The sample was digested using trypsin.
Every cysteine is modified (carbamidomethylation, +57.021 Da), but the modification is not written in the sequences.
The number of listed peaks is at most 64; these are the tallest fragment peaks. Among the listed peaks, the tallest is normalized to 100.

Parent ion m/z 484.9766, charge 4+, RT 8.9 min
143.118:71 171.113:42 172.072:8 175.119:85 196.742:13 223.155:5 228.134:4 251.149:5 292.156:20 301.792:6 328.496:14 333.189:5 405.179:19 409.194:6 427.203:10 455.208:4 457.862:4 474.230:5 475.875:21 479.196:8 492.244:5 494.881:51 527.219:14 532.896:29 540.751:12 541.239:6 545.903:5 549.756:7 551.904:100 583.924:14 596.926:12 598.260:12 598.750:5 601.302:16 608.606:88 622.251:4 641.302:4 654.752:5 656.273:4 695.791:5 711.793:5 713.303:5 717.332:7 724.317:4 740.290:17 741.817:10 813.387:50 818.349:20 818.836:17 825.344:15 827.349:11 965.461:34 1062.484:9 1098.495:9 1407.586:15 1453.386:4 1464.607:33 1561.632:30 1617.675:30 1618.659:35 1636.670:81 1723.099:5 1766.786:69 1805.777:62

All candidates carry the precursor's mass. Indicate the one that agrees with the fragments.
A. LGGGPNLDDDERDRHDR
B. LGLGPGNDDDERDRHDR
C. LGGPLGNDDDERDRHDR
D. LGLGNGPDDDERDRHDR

D fits best.

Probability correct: 0.99
Fragment annotation: y1 at 175.119, y3 at 427.203, y4^2 at 292.156, y7^2 at 492.244, y7^3 at 328.496, y8 at 1098.495, y8^2 at 549.756, y9^3 at 405.179, y11^2 at 713.303, y11^3 at 475.875, y12^2 at 741.817, y12^3 at 494.881, y13^3 at 532.896, y14^2 at 827.349, y14^3 at 551.904, y15 at 1766.786, y16^3 at 608.606, b2 at 171.113, y3-H2O at 409.194, y7-H2O at 965.461, y8-H2O^2 at 540.751, y8-NH3^2 at 541.239, y9-H2O^2 at 598.260, y9-NH3^2 at 598.750, y10-NH3^2 at 656.273, y11-H2O at 1407.586, y12-H2O at 1464.607, y14-NH3 at 1636.670, y14-H2O^2 at 818.349, y14-NH3^2 at 818.836, y16-H2O at 1805.777, a2 at 143.118, internal GN at 172.072, internal GLG at 228.134